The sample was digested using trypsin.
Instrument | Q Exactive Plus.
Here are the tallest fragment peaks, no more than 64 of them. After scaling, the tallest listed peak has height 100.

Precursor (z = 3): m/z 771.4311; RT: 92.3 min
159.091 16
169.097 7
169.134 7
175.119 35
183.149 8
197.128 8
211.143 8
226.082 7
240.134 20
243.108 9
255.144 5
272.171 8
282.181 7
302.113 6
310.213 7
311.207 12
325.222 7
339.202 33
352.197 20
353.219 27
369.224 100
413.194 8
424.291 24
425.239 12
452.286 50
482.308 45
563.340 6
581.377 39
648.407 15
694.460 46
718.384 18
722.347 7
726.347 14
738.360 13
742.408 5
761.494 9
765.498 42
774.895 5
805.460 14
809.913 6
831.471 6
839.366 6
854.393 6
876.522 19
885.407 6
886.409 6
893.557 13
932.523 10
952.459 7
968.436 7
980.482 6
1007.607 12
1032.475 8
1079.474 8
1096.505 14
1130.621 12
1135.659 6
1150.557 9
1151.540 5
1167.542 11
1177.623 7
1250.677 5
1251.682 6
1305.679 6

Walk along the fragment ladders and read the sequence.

The neutral mass calculated from the precursor m/z 771.4311 and charge 3+ is 2311.271 Da.

y series (read from the C-terminus; start 19.018, water plus a proton):
y1 175.119: +156.101 = R
y2 272.171: +97.052 = P
y3 369.224: +97.053 = P
y4 482.308: +113.084 = L/I
y5 581.377: +99.069 = V
y6 694.460: +113.083 = L/I
y7 765.498: +71.038 = A
y8 893.557: +128.059 = Q
y9 1007.607: +114.050 = N
y10 1135.659: +128.052 = Q
y11 1250.677: +115.018 = D
How far from the last y ion to MH+? 1061.60 = an unresolved gap

b series, read from the N-terminus, starting from a proton (1.007):
b2 211.143: +210.136 = a gap that may be L/I + P (this step gives no order)
b3 282.181: +71.038 = A
b4 353.219: +71.038 = A
b5 452.286: +99.067 = V
b7 648.407: +196.121 = a gap that may be P + V (this step gives no order)
b8 761.494: +113.087 = L/I
b9 876.522: +115.028 = D
b11 1177.623: +301.101 = a gap that may be D + W (this step gives no order)
b12 1305.679: +128.056 = Q

Between the cleavages of b 876.522 and y 1250.677, by the precursor mass: 186.09 = W

Together the steps give [gap 210.136]AAV[gap 196.121]LDWDQNQALVLPPR, with each open stretch written as its mass. Each L may be isoleucine.

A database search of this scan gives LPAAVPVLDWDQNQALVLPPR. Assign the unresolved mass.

210.136: LP, 210.137 by calculation
196.121: PV, 196.121 by calculation
Whole peptide: calculated 2311.269 Da, measured 2311.271.

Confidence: very strong, 99%
Peak assignments:
159.091  W immonium
169.097  int. PA
169.134  int. VP-CO
175.119  y1+
183.149  a2+
197.128  int. VP
211.143  b2+
240.134  int. PAA
243.108  int. QN
255.144  y2-NH3+
272.171  y2+
282.181  b3+
302.113  int. DW
310.213  int. PVL
325.222  a4+
339.202  int. PAAV
352.197  y3-NH3+
353.219  b4+
369.224  y3+
424.291  a5+
425.239  int. PVLD
452.286  b5+
482.308  y4+
581.377  y5+
648.407  b7+
694.460  y6+
726.347  int. PVLDWD
761.494  b8+
765.498  y7+
876.522  b9+
893.557  y8+
1007.607  y9+
1135.659  y10+
1177.623  b11+
1250.677  y11+
1251.682  y11+ 13C
1305.679  b12+